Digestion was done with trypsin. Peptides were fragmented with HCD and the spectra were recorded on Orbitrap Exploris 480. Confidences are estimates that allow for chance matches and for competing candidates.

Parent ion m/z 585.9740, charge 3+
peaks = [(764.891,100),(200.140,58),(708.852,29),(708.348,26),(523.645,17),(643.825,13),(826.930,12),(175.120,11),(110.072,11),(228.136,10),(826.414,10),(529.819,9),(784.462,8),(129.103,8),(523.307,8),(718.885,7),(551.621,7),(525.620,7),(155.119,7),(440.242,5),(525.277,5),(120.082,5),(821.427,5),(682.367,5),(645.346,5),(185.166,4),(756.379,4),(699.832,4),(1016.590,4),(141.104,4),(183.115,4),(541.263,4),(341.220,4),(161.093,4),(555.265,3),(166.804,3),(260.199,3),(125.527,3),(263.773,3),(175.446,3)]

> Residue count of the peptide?
13 residues long.

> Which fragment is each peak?
  175.120 y1
  440.242 y3
  682.367 y5
  643.825 y9^2
  708.348 y10^2
  764.891 y11^2
  821.427 y12^2
  228.136 b2
  341.220 b3
  699.832 y10-NH3^2
  756.379 y11-NH3^2
  200.140 a2
  110.072 imm H
  120.082 imm F
  708.852 y10^2 iso1

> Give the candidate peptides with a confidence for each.
NILEDFWRLEHQR, secure

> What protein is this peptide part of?
Threonine--tRNA ligase (thrS, A0A8S0Y1T8), residues 274 to 286.